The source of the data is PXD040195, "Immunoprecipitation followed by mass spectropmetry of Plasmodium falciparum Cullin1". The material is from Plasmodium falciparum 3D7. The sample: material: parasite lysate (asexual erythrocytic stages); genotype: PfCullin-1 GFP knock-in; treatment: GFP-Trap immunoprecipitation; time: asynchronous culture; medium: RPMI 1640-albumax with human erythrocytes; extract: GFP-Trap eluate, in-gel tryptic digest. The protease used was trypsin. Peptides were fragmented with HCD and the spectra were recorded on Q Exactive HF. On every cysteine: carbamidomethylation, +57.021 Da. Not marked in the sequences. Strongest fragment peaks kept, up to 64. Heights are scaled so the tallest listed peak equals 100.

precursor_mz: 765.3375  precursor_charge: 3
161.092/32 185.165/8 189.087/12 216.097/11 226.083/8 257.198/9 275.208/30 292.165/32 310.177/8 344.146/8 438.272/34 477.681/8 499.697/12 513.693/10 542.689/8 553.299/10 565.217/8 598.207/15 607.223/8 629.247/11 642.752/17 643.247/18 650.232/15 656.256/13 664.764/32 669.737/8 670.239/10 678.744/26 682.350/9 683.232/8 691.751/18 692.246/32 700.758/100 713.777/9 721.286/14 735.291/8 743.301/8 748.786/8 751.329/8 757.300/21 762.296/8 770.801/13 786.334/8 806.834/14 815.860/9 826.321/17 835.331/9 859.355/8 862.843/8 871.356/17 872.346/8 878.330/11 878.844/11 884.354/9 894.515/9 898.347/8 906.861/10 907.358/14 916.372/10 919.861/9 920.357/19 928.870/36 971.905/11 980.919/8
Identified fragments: 275.208 = y2+ +KK; 438.272 = y3+ +Y; 553.299 = y4+ +D; 189.087 = b2+ +TS; 257.198 = y2-H2O+; 980.919 = y16-NH3++; 161.092 = a2+
Candidate: TSQNSELNNMQDLVEDYKK and a potassium ion in place of a proton (+37.956 Da), position not fixed by the fragments
Match probability: 0.40
Neutral mass: 2292.991 Da